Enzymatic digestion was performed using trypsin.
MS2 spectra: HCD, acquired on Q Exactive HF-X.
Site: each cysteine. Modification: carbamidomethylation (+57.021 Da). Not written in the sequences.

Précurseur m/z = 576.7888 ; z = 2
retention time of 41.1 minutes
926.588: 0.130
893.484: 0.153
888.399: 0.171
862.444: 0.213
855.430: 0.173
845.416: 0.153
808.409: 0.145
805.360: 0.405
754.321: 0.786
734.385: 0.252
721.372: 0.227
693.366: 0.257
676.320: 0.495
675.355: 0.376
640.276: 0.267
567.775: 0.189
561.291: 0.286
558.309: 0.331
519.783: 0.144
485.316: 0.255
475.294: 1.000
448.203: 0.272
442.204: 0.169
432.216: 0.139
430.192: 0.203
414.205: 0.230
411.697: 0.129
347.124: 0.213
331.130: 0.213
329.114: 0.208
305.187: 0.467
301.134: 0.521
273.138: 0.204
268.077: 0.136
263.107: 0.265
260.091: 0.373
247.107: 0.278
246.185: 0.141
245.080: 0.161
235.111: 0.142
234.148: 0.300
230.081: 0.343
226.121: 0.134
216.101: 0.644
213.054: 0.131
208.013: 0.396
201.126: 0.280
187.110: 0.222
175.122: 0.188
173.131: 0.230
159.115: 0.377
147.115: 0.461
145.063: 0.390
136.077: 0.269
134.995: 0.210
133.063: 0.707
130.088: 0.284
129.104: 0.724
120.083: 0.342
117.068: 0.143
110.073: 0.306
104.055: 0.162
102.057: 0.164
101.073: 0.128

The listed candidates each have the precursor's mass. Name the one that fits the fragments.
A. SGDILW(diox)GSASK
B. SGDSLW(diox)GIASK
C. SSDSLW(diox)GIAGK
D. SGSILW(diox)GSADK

B, sequence SGDSLW(diox)GIASK. Counting the matched b and y ions gives 6 for A, 9 for B, 1 for C and 3 for D.

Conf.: probable, 90%
Fragment annotation: a2 = 117.068, y1-H2O = 129.104, y1-NH3 = 130.088, b2 = 145.063, y1 = 147.115, y2 = 234.148, b3 = 260.091, y3 = 305.187, b4-H2O = 329.114, b4 = 347.124, y5 = 475.294, y6-H2O = 675.355, y6 = 693.366, y8 = 893.484